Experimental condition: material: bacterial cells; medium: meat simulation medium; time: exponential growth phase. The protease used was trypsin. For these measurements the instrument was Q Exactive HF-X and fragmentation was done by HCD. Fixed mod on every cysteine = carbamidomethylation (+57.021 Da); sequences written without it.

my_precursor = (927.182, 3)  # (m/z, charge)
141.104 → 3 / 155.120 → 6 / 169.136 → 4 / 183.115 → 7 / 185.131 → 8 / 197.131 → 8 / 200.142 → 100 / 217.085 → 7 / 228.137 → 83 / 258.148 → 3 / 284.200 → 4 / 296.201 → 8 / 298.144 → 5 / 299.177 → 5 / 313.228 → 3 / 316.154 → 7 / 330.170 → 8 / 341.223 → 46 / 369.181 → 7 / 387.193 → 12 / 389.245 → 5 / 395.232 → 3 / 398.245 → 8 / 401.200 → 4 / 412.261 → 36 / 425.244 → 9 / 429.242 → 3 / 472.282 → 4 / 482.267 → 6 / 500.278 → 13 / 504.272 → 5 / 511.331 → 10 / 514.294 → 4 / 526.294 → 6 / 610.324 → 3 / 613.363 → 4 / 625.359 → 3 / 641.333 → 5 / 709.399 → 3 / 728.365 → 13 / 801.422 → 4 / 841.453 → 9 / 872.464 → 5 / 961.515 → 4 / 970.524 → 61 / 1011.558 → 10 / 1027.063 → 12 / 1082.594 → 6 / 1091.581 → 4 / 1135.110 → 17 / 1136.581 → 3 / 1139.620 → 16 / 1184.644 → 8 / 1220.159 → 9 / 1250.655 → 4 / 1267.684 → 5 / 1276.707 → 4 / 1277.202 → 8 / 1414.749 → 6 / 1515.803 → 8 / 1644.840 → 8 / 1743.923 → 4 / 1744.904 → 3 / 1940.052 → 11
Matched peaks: 389.245: y(3), 504.272: y(4), 641.333: y(5), 728.365: y(6), 841.453: y(7), 1011.558: y(9), 1082.594: y(10), 1139.620: y(11), 1267.684: y(12), 1414.749: y(13), 1515.803: y(14), 1644.840: y(15), 1743.923: y(16), 872.464: y(16)^2, 1940.052: y(18), 970.524: y(18)^2, 1027.063: y(19)^2, 1091.581: y(20)^2, 1135.110: y(21)^2, 1184.644: y(22)^2, 1220.159: y(23)^2, 1276.707: y(24)^2, 228.137: b(2), 341.223: b(3), 412.261: b(4), 511.331: b(5), 258.148: y(2)-H2O, 1250.655: y(12)-NH3, 961.515: y(18)-H2O^2, 395.232: b(4)-NH3, 709.399: b(7)-H2O, 200.142: a(2), 313.228: a(3), 169.136: internal PV-CO, 185.131: internal IA, 197.131: internal PV, 217.085: internal SE, 284.200: internal IAV, 296.201: internal PVV, 298.144: internal VSE-H2O, 299.177: internal GAGI, 316.154: internal VSE, 330.170: internal SEI, 387.193: internal AVSE, 425.244: internal PVVE, 429.242: internal VSEI, 526.294: internal PVVET, 1277.202: y(24)^2 isotope
Ranking:
1. NIIAVSEIPVVETFQGAGIISHDLEK, probability 99%
Calculated monoisotopic mass: 2778.4804 Da; Explained intensity: 88%; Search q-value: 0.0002; Precursor neutral mass: 2778.524 Da; Residues the ladder does not order: N1-I2, P9-V10, G18-I19, L24-K26